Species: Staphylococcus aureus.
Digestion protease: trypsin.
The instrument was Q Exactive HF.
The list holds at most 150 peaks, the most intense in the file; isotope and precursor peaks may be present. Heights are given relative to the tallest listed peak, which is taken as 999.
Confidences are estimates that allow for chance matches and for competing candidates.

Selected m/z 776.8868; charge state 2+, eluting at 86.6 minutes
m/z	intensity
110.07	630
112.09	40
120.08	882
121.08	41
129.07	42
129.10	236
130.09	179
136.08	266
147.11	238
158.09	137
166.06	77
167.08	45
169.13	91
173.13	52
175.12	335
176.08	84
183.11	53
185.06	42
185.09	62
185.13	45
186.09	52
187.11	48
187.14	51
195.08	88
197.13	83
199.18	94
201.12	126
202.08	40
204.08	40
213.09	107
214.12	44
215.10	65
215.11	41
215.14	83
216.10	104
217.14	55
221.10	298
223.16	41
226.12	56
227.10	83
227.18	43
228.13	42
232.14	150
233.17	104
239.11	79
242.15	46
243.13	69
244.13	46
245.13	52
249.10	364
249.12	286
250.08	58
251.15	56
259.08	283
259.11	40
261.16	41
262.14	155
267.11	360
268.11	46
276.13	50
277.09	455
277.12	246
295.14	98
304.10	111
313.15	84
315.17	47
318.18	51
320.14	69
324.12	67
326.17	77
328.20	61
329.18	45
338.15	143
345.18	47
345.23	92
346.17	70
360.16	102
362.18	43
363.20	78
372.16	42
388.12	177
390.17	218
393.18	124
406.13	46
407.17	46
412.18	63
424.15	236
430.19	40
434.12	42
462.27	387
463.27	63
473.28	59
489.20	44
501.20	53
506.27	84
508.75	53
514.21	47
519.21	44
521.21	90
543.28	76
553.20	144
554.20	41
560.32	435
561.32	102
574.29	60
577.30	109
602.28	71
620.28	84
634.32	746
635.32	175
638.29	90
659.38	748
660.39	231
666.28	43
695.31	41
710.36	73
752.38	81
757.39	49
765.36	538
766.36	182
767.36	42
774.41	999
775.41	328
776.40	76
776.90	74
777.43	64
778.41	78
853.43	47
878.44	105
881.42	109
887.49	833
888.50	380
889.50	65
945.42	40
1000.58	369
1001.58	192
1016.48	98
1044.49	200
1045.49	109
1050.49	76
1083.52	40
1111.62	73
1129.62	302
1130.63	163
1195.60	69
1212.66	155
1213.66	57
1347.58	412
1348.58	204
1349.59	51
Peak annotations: y1 +R = 175.12 | y2 +G = 232.14 | y3 +L = 345.23 | y4 +Q = 473.28 | y5 +S = 560.32 | y6 +V = 659.38 | y7 +D = 774.41 | y8 +I = 887.49 | y9 +L = 1000.58 | y10 +E = 1129.62 | b2 +FE = 277.12 | b3 +M[+15.9949] = 424.15 | b4 +E = 553.20 | b5 +L = 666.28 | y1-NH3 = 158.09 | y2-NH3 = 215.11 | y3-NH3 = 328.20 | y7-NH3 = 757.39 | y10-H2O = 1111.62 | y11-CH4SO = 1212.66 | b2-H2O = 259.11 | b3-CH4SO = 360.16 | b4-CH4SO = 489.20 | b5-CH4SO = 602.28 | a2 = 249.12 | a5 = 638.29 | int(VSQ) = 315.17 | int(SQL) = 329.18 | int(M[+15.9949]EL-H2O) = 372.16 | int(EM[+15.9949]E-H2O) = 388.12 | int(M[+15.9949]EL) = 390.17 | int(EM[+15.9949]E) = 406.13 | int(DVSQ) = 430.19 | int(EM[+15.9949]EL) = 519.21 | immonium R-NH3 = 112.09 | immonium F = 120.08 | immonium F isotope = 121.08 | b4 isotope = 554.20 | y5 isotope = 561.32 | y6 isotope = 660.39 | y7 isotope = 775.41 | y8 isotope = 888.50 | y8 2nd isotope = 889.50 | y9 isotope = 1001.58 | y10 isotope = 1130.63 | y11-CH4SO isotope = 1213.66
ID: FEM[+15.9949]ELIDVSQLGR
Estimated confidence: confident, 99%
Alternatives: -
Modifications: oxidation on M3
Molecular formula: C67H109N17O23S
Error: -0.8 ppm
Protein: Aspartate--tRNA ligase (aspS, P67014)
Location: 295-307
Species: Staphylococcus aureus
Residues whose order the peaks leave open: F1-E2